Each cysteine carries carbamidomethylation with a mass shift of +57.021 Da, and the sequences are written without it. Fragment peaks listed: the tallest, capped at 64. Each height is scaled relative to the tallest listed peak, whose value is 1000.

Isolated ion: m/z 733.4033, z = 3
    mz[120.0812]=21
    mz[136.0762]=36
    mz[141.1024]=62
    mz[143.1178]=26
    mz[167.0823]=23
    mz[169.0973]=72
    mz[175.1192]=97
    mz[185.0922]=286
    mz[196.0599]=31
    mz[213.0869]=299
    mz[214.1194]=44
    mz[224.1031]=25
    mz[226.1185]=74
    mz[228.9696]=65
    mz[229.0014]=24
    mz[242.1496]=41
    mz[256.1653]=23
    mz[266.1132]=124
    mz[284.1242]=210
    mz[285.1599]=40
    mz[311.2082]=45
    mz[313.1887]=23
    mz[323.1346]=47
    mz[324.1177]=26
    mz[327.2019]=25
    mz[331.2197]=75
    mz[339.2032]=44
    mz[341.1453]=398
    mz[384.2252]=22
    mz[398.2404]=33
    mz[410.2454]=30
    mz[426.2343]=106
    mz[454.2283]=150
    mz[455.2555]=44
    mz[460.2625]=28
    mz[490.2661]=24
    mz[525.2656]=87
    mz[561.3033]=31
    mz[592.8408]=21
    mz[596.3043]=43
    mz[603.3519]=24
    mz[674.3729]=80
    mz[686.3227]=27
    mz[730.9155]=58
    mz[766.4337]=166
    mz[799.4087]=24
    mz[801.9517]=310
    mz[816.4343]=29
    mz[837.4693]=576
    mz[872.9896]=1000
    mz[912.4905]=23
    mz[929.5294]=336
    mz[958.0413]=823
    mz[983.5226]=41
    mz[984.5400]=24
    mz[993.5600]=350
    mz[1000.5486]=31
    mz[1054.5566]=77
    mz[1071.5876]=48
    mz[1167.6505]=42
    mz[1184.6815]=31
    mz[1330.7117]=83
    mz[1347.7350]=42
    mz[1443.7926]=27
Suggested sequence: DPAGLAAAAIYIAALLNEERR (0.99)
Molecular formula: C97H160N28O30
Error: +1.2 ppm
Share of listed intensity explained: 88%
Bond coverage: 16 of 20
Precursor neutral mass: 2197.188 Da
Residues whose order the peaks leave open: D1-P2, A14-L15, L16-E18
Peak labels:
136.0762	Imm-Y
141.1024	internal PA-28
169.0973	internal PA
175.1192	y1
185.0922	a2
213.0869	b2
214.1194	internal AAA
226.1185	internal PAG
242.1496	internal AGL
256.1653	internal LAA
266.1132	b3-18
284.1242	b3
313.1887	internal AGLA
323.1346	b4-18
327.2019	internal LAAA
331.2197	y2
339.2032	internal PAGL
341.1453	b4
426.2343	a5
454.2283	b5
460.2625	y3
525.2656	b6
592.8408	y10^2
596.3043	b7
674.3729	y11^2
686.3227	y5-17
730.9155	y12^2
766.4337	y13^2
799.4087	y6-17
801.9517	y14^2
816.4343	y6
837.4693	y15^2
872.9896	y16^2
912.4905	y7-17
958.0413	y18^2
983.5226	y8-17
993.5600	y19^2
1000.5486	y8
1054.5566	y9-17
1071.5876	y9
1167.6505	y10-17
1184.6815	y10
1330.7117	y11-17
1347.7350	y11
1443.7926	y12-17

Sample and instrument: Conditions of this sample: organism: Metallosphaera javensis; material: whole cells; treatment: none (host monoculture). Enzyme used for proteolysis: trypsin. Data were collected with HCD fragmentation on Orbitrap Exploris 480.